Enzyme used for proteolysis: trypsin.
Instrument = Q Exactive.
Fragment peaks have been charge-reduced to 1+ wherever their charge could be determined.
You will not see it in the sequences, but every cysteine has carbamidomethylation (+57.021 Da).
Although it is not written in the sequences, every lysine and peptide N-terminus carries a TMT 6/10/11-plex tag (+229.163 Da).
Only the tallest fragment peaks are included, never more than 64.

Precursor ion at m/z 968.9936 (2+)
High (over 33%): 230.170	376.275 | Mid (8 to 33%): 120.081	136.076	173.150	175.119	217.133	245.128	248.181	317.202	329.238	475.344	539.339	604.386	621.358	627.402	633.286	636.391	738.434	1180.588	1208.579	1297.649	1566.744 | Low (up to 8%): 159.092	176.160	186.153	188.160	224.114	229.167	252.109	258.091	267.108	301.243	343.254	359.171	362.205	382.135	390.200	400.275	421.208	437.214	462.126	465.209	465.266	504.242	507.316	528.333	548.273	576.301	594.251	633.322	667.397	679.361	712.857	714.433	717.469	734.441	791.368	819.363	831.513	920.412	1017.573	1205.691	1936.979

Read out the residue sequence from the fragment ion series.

Precursor m/z 968.9936 at 2+ works out to 1935.973 Da neutral mass.

Stepping through the y ions from the C-terminus, beginning from water plus a proton (19.018):
y1 376.275: +357.257 = K(+229.16)
y2 507.316: +131.041 = M
y3 621.358: +114.042 = N
y4 734.441: +113.083 = L/I
y6 1017.573: +283.132 = a gap that could be P + W
From the last y ion to the intact peptide (MH+): 919.41 = a gap that this step does not resolve

The b ladder begins at 1.007 (a proton) and is read from the N-terminus:
b1 390.200: +389.193 = C(+57.02) with the terminal +229.16
b2 504.242: +114.042 = N
b3 633.286: +129.044 = E
b4 819.363: +186.077 = W
b5 920.412: +101.049 = T

Reading, N- to C-terminus: CNEWT(283.132 Da)LNMK (unresolved stretches are given as masses). Read L as L or I.

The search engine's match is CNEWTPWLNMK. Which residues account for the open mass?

283.132 Da is PW, whose residues add up to 283.132.
The peptide's calculated mass is 1935.974 Da.

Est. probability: 99%
Ion assignments:
  159.092 W immonium
  230.170 tag ion
  362.205 a1
  376.275 y1
  390.200 b1
  504.242 b2
  507.316 y2
  621.358 y3
  633.286 b3
  734.441 y4
  791.368 a4
  819.363 b4
  920.412 b5
  1017.573 y6
  1936.979 prec